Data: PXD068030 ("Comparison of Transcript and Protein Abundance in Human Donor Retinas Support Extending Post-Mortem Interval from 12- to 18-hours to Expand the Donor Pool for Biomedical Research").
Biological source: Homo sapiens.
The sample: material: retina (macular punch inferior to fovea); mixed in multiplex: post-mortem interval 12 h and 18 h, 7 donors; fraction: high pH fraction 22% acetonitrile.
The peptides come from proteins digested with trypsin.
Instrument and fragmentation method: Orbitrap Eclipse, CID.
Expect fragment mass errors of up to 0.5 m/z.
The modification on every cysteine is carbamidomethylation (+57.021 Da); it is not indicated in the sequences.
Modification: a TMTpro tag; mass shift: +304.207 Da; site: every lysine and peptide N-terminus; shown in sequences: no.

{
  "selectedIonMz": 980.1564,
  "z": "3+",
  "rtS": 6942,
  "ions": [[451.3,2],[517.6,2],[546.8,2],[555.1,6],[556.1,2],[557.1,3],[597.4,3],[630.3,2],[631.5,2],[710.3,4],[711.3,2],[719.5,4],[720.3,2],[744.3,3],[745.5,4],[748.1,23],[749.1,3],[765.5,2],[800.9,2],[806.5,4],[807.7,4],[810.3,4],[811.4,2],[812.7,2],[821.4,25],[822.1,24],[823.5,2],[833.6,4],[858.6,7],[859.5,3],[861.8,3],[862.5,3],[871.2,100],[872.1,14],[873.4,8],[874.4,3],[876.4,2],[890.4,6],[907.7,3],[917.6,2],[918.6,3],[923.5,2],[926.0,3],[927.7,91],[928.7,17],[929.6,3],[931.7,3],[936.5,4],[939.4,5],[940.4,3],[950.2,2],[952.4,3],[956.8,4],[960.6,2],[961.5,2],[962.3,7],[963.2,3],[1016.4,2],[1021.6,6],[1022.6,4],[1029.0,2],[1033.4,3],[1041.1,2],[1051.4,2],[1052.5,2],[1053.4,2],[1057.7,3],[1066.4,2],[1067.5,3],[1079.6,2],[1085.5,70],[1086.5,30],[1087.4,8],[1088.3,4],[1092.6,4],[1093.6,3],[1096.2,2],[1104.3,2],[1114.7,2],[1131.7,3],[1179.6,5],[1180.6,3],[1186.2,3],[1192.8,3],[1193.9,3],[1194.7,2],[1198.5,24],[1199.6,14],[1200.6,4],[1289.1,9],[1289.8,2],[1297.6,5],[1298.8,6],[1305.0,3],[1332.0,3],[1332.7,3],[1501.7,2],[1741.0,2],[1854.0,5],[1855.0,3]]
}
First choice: IVDILYATDEGFVIPDEGGPQEEQ [very strong, 99%]
Formula: C125[13C]7H201N27[15N]2O46; Matched intensity: 61%; Cleavages seen: 13 of 23; Species: Homo sapiens; Specificity: one end was not made by the enzyme; Order not fixed by the main ion series: I1-I4, D9-E10, P15-D16, P20-Q24
Fragment matches: 630.3 = y5 | 744.3 = y7 | 873.4 = y8 | 1085.5 = y10 | 1198.5 = y11 | 1297.6 = y12 | 1501.7 = y14 | 745.5 = b4 | 858.6 = b5 | 1021.6 = b6 | 1092.6 = b7 | 1193.9 = b8 | 748.1 = b11++ | 821.4 = b12++ | 1741.0 = b13 | 871.2 = b13++ | 1854.0 = b14 | 927.7 = b14++ | 1067.5 = y10-H2O | 859.5 = b5 isotope | 874.4 = y8 isotope | 1022.6 = b6 isotope | 1086.5 = y10 isotope | 1199.6 = y11 isotope | 1855.0 = b14 isotope